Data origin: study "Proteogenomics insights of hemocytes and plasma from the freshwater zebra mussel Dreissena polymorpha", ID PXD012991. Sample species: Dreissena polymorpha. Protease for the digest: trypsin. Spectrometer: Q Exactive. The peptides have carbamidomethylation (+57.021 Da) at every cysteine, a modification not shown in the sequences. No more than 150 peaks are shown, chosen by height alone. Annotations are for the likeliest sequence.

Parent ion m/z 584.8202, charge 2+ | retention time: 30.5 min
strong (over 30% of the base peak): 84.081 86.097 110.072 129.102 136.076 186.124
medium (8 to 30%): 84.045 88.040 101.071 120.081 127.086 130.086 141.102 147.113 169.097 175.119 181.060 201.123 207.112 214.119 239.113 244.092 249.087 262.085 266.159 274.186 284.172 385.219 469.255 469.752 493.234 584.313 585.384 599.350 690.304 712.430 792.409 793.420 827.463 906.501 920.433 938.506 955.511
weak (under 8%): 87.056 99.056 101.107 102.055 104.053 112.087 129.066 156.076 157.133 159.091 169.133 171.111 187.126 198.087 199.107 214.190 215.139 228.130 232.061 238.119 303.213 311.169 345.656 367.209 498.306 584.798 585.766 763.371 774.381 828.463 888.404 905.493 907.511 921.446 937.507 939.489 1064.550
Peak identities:
- 147.113: y1 +K
- 284.172: y2 +H
- 385.219: y3 +T
- 498.306: y4 +I
- 599.350: y5 +T
- 712.430: y6 +L
- 827.463: y7 +D
- 214.119: b2 +NV
- 129.102: y1-H2O
- 130.086: y1-NH3
- 266.159: y2-H2O
- 367.209: y3-H2O
- 937.507: y8-H2O
- 469.255: y8-H2O++
- 469.752: y8-NH3++
- 87.056: a1
- 186.124: a2
- 215.139: int. LT
- 239.113: int. TH
- 244.092: int. QD
- 84.045: Q-NH3 immonium
- 84.081: K-NH3 immonium
- 86.097: L/I immonium
- 88.040: D immonium
- 101.071: Q immonium
- 101.107: K immonium
- 110.072: H immonium
- 187.126: a2 isotope
- 828.463: y7 isotope
Candidate sequences:
1. NVQDLTITHK, probability 0.99
Precursor error: +0.9 ppm | Matched intensity: 58% | Backbone bonds with an ion: 8 of 9 | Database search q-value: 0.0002 | Precursor neutral mass: 1167.626 Da